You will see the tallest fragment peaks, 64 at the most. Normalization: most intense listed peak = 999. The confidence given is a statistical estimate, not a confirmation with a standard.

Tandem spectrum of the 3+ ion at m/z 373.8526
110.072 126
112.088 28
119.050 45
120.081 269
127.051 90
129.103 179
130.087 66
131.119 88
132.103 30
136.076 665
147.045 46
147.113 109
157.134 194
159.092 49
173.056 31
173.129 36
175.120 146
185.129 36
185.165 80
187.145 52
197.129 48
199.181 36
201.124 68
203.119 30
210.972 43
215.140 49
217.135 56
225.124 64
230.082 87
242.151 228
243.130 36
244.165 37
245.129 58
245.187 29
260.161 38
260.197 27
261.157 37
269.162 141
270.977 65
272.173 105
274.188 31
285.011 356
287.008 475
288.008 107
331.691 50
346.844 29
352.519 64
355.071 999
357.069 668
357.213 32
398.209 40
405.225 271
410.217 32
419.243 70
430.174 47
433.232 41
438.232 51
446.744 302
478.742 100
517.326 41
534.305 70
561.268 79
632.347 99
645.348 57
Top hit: YM[Oxidation]FSRPFR (prob. 0.99)
Mods: oxidation on M2
Calculated mass: 1118.5331 Da
Intensity explained: 27%
Backbone bonds with an ion: 5 of 7
From protein: Large ribosomal subunit protein eL21 (RPL21, P46778)
Order not shown by the fragments: S4-R5, P6-F7
Peak identities:
ion	m/z
y1	175.120
y3	419.243
y5++	331.691
y6++	405.225
y7++	478.742
y5-NH3	645.348
y7-CH4SO++	446.744
a3	430.174
precursor-CH4SO+++	352.519
imm R-NH3	112.088
imm F	120.081
imm Y	136.076

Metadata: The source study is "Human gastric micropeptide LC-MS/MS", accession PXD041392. Organism: Homo sapiens. The digesting enzyme was trypsin. Which instrument and fragmentation? Orbitrap Fusion Lumos and HCD.